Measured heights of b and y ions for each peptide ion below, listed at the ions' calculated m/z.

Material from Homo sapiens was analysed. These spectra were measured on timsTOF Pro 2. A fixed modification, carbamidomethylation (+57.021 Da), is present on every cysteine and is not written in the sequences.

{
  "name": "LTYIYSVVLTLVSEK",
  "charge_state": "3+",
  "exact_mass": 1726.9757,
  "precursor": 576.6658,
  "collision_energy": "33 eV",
  "peakList": [[147.113, 0.05, "y1"], [363.187, 0.50, "y3"], [378.202, 0.39, "b3"], [462.256, 0.72, "y4"], [491.286, 0.47, "b4"], [575.340, 0.57, "y5"], [654.350, 0.51, "b5"], [676.388, 1.00, "y6"], [741.382, 0.30, "b6"], [757.429, 0.25, "y13^2"], [789.472, 0.90, "y7"], [888.540, 0.45, "y8"], [939.519, 0.35, "b8"], [987.608, 0.31, "y9"], [1074.641, 0.24, "y10"], [1266.734, 0.05, "b11"]]
}

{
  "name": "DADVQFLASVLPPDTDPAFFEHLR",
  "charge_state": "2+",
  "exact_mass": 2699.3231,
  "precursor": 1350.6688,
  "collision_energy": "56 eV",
  "peakList": [[401.167, 0.60, "b4"], [529.225, 0.57, "b5"], [554.305, 0.54, "y4"], [676.294, 1.00, "b6"], [701.373, 0.33, "y5"], [789.378, 0.39, "b7"], [860.415, 0.49, "b8"], [947.447, 0.08, "b9"], [1016.531, 0.24, "y8"], [1046.515, 0.28, "b10"], [1159.599, 0.39, "b11"], [1347.633, 0.72, "y11"], [1541.738, 0.35, "y13"], [1654.822, 0.50, "y14"]]
}

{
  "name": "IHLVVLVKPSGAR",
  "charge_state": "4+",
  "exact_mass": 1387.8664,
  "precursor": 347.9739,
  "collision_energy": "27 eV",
  "peakList": [[251.150, 0.79, "b2"], [364.234, 1.00, "b3"], [487.262, 0.39, "y5"], [615.357, 0.99, "y6"], [714.426, 0.40, "y7"], [827.510, 0.43, "y8"]]
}

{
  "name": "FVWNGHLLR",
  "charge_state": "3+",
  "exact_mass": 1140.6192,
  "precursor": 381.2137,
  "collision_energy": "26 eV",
  "peakList": [[247.144, 0.58, "b2"], [288.203, 0.38, "y2"], [298.187, 0.69, "y5^2"], [355.209, 0.43, "y6^2"], [401.287, 0.43, "y3"], [448.248, 0.53, "y7^2"], [538.346, 0.38, "y4"], [595.367, 0.75, "y5"], [604.288, 0.30, "b5"], [709.410, 1.00, "y6"], [895.490, 0.25, "y7"]]
}

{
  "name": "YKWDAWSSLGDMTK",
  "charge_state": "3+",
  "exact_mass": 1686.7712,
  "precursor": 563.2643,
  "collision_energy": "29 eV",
  "peakList": [[248.160, 0.63, "y2"], [494.228, 0.53, "y4"], [551.249, 0.82, "y5"], [593.272, 0.85, "b4"], [664.309, 0.64, "b5"], [664.333, 1.00, "y6"], [751.365, 0.77, "y7"], [771.340, 0.77, "b13^2"], [838.398, 0.54, "y8"], [850.388, 0.51, "b6"], [1024.452, 0.70, "b8"]]
}